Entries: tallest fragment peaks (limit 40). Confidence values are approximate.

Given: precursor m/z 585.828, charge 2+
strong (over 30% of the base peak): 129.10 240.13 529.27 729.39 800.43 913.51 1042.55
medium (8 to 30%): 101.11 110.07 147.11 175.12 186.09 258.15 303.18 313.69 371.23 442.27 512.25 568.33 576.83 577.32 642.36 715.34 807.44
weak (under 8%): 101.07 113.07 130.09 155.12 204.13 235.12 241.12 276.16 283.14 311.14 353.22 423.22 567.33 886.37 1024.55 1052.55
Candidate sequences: {"KELASLPEQR": "high"}
PTMs: none
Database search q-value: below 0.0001
From protein: Uncharacterized protein (Amuc_0574, B2UPD4)
Observed mass: 1169.641 Da
Order not fixed by the main ion series: P7-E8
Matched peaks: imm Q = 101.07; a1 = 101.11; y1 = 175.12; b2-H2O = 240.13; b2-NH3 = 241.12; b2 = 258.15; y2 = 303.18; b3-H2O = 353.22; b3 = 371.23; b4 = 442.27; y4-NH3 = 512.25; y4 = 529.27; parent-H2O^2 = 576.83; parent-NH3^2 = 577.32; y5 = 642.36; y6 = 729.39; y7 = 800.43; y8 = 913.51; y9-H2O = 1024.55; y9 = 1042.55

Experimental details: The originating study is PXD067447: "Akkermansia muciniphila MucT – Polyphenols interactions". Taxonomy: Akkermansia muciniphila ATCC BAA-835. Sample details: strain: MucT (ATCC BAA-835); material: cells; medium: basal medium; treatment: vehicle control; time: 21 h. Proteolysis was carried out with trypsin. MS/MS on Orbitrap Exploris 480, fragmentation by HCD.